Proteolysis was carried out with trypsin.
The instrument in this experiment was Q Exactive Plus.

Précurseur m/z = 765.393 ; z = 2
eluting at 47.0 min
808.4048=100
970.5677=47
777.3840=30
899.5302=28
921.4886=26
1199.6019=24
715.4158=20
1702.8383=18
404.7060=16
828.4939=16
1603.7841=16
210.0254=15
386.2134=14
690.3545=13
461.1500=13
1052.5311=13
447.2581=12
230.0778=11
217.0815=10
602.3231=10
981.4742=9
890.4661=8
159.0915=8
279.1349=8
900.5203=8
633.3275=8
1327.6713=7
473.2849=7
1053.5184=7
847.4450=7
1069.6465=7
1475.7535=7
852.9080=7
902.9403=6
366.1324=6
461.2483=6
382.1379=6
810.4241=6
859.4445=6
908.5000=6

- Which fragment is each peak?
  - y5, 473.28
- y6, 602.32
- y7, 715.42
- y8, 828.49
- y9, 899.53
- y10, 970.57
- y11, 1069.65
- b2, 217.08
- b4, 461.15

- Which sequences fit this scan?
    SEEDVAALLEAGVAR (99%)

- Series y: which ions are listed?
  y5, y6, y7, y8, y9, y10 and y11.

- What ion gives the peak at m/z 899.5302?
  m/z 899.5302, ion y9, the last 9 residues (ALLEAGVAR), charge 1+.